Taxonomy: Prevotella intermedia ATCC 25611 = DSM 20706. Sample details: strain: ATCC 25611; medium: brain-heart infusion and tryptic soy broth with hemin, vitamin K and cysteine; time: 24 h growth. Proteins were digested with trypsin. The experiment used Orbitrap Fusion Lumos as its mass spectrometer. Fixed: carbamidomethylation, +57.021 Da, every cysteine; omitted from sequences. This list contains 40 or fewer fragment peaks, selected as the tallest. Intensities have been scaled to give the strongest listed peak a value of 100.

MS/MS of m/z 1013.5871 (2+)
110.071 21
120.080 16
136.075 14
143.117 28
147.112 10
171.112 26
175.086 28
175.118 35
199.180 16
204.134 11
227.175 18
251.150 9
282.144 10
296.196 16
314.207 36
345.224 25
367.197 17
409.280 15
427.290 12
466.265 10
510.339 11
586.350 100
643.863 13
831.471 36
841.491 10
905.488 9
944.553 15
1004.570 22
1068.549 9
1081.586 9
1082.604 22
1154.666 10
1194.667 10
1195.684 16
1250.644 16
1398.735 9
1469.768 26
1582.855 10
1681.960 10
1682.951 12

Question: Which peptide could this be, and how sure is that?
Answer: ILSLIAEDARIPFLEVAR
Reliability: 99%
Competing matches: -

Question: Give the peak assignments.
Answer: 120.080: imm. F | 143.117: int(VA-CO) | 171.112: int(VA) | 175.118: y1 | 199.180: a2 | 227.175: b2 | 296.196: b3-H2O | 314.207: b3 | 345.224: y3 | 409.280: b4-H2O | 427.290: b4 | 586.350: y10²⁺ | 643.863: y11²⁺ | 831.471: y7 | 944.553: y8 | 1154.666: y10-NH3 | 1398.735: y12-NH3 | 1469.768: y13-NH3 | 1582.855: y14-NH3 | 1681.960: b15 | 1682.951: b15+i
Probable co-eluting peptide: NSEPTTSILTITSNVVYGK/2 at m/z 1012.53, with 147.112: y1 | 204.134: y2 | 367.197: y3 | 466.265: y4 | 1081.586: y10 | 1194.667: y11